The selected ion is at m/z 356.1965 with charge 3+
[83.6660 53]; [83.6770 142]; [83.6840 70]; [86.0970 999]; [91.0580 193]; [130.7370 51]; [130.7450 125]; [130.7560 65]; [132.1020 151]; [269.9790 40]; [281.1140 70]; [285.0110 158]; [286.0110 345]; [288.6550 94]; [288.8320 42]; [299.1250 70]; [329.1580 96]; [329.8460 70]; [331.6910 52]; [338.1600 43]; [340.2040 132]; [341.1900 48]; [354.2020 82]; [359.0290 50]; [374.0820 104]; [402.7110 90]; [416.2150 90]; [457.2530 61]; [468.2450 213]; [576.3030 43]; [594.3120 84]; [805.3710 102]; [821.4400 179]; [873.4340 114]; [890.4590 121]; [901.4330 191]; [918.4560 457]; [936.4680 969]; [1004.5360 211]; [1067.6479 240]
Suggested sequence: GRDKHINNL (secure, 99%)
Modifications: none | Calculated mass: 1065.5679 Da | Precursor error: -0.3 ppm | Share of listed intensity explained: 39% | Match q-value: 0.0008 | Protein: Centrosomal protein of 85 kDa (CEP85, Q6P2H3) | Protein's organism: Homo sapiens | Residues the ladder does not order: G1-D3
Ions assigned:
immonium L/I	86.10
y1	132.10
b5-H2O++	288.66
b3	329.16
b6++	354.20
b7-NH3++	402.71
b4	457.25
b8++	468.25
b5-H2O	576.30
b5	594.31
b7	821.44
b8-NH3	918.46

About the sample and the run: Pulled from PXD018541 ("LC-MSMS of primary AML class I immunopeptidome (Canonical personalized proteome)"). Sample: Homo sapiens. The study sought tumor-specific antigens for an anti-leukemia vaccine by deep profiling of MHC class I-presented peptides from primary acute myeloid leukemia samples of 19 patients. Immunopeptidomes were searched against personalized canonical proteomes derived from each patient's RNA sequencing. One patient sample was expanded as a xenograft tumor in immunodeficient mice. Sample conditions: material: xenograft tumor from NSG mouse; clinical group: acute myeloid leukemia; extract: MHC class I peptides. Undigested sample; no protease applied. Spectra from Q Exactive HF.